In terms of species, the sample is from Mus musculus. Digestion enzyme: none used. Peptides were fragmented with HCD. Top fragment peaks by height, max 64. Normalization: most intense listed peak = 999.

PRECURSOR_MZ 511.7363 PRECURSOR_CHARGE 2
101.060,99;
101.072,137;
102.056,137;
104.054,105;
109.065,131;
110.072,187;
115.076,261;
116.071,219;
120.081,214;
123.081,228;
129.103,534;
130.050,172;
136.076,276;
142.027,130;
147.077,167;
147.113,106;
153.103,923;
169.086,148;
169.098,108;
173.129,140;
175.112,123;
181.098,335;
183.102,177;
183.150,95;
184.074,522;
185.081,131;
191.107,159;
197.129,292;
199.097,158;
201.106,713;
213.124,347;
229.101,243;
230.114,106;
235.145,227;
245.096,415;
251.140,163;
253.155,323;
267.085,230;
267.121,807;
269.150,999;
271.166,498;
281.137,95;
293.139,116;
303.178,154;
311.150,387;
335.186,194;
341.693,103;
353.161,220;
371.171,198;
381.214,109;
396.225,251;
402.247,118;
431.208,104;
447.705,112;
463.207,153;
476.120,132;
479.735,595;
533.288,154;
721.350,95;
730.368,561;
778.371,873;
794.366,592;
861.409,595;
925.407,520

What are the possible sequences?
PM(+15.99)GGMMVRQ
Reliability: 0.90
Alternative assignments: PMGGM(+15.99)MVRQ (0.10)

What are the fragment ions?
147.077 y1+, 303.178 y2+, 402.247 y3+, 533.288 y4+, 721.350 y6+, 778.371 y7+, 925.407 y8+, 463.207 y8++, 245.096 b2+, 130.050 y1-NH3+, 861.409 y8-CH4SO+, 431.208 y8-CH4SO++, 181.098 b2-CH4SO+, 479.735 p-CH4SO++, 101.072 Q immonium, 104.054 M immonium